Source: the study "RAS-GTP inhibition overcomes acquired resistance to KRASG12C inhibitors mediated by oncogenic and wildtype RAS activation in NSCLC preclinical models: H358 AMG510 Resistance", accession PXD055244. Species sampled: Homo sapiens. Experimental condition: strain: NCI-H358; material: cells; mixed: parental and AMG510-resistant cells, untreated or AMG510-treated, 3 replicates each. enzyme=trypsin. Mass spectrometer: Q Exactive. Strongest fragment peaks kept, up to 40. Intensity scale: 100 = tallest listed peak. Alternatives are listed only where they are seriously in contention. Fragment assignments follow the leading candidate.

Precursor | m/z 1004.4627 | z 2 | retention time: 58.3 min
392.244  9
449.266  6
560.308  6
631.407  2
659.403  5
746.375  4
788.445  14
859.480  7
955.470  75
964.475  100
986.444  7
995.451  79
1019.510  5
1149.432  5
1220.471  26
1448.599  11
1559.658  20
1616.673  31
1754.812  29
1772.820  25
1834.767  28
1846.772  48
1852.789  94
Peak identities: 560.308 = y5 | 746.375 = y7 +GE | 1149.432 = y9 +C(cam)Y(ph) | 1220.471 = y10 +A | 1559.658 = y13 +PLE | 1616.673 = y14 +G | 392.244 = b1 +(tmtpro)-S | 449.266 = b2 +G | 659.403 = b4 +PL | 788.445 = b5 +E | 859.480 = b6 +A | 1019.510 = b7 +C(cam) | 1448.599 = b10 +Y(ph)GE | 631.407 = a4 | 955.470 = parent-H3PO4(2+) | 995.451 = parent-H2O(2+)
Candidate peptides:
  (tmtpro)-SGPLEAC(cam)Y(ph)GELGQSR, 99%
Monoisotopic mass: 2006.9093 Da
Mass error: +0.7 ppm
Protein match: Myotubularin-related protein 10 (MTMR10, Q9NXD2)
Location: 701-715
Species: Homo sapiens
Order not fixed by the main ion series: P3-L4, G9-E10, L11-R15